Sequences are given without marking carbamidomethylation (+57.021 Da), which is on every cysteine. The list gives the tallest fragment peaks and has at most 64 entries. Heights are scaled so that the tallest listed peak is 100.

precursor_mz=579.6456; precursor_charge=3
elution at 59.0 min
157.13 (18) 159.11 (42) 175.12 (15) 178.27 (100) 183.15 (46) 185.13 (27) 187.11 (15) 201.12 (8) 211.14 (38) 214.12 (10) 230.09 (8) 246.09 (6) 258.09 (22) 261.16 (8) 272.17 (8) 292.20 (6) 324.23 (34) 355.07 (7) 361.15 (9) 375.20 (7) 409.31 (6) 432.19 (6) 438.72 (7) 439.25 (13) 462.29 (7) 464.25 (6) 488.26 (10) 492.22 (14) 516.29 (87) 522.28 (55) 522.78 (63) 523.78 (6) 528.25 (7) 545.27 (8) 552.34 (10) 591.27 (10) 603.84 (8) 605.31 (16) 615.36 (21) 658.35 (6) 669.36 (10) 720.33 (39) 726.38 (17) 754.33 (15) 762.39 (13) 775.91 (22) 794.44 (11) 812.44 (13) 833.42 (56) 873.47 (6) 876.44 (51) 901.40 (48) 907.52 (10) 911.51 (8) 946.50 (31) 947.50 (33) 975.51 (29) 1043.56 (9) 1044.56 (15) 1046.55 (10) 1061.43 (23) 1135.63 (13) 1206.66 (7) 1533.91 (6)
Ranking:
- SVVNMADIIYKDQLK, probability 90%
Mods: none
Chemical formula: C77H129N19O24S
Calculated monoisotopic mass: 1735.9179 Da
Precursor mass error: -1.7 ppm
Share of listed intensity explained: 12%
Backbone bonds with an ion: 7 of 14
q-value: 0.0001
Protein: ADAM metallopeptidase domain 22 (ADAM22, A0A2I3M499)
Location: 268-282
Measured neutral mass: 1735.915 Da
Assigned peaks: a(2) 159.11; y(13)++ 775.91; y(12)++ 726.38; b(2) 187.11; y(9) 1135.63; y(6) 794.44; y(11)++ 669.36; y(7) 907.52; y(10)++ 603.84; y(10) 1206.66
Likely also present: LPLLDIACNK [z=2] - b(2) 211.14; y(2) 261.16; b(3) 324.23; y(4) 492.22; b(5) 552.34; y(5) 605.31; y(6) 720.33; y(7) 833.42; y(8) 946.50; y(9) 1043.56

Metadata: Sample details: organism: Papio (baboon). The digestion used trypsin. Mass spectrometer Orbitrap Fusion Lumos, fragmentation HCD.